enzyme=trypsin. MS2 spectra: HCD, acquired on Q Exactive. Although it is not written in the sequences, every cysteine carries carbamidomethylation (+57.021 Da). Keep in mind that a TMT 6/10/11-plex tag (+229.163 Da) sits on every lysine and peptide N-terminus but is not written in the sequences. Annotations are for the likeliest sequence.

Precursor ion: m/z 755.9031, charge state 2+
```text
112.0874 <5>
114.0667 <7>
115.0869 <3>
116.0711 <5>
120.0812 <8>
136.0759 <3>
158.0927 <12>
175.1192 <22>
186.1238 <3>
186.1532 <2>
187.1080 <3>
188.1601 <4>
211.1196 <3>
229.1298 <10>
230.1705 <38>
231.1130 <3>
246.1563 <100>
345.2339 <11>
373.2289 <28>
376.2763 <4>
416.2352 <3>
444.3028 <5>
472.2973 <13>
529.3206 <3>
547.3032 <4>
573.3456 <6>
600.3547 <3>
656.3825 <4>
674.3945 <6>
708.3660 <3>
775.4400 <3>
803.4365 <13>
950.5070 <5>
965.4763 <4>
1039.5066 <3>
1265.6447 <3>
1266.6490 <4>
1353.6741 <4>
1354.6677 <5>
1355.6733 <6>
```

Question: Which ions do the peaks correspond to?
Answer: 112.0874: imm. R-NH3, 120.0812: imm. F, 158.0927: y1-NH3, 175.1192: y1, 229.1298: y2-NH3, 230.1705: intact tag, 246.1563: y2, 345.2339: a1, 373.2289: b1, 444.3028: a2, 472.2973: b2, 573.3456: b3, 656.3825: b4-H2O, 674.3945: b4, 708.3660: y6, 775.4400: a5, 803.4365: b5, 950.5070: b6, 1039.5066: y9, 1265.6447: b9, 1266.6490: b9 iso1

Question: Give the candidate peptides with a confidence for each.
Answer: E[+14.0157]VTTEFTVDAR - 90%

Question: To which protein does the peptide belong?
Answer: Filamin-C (Flnc, Q8VHX6), residues 1269 to 1279.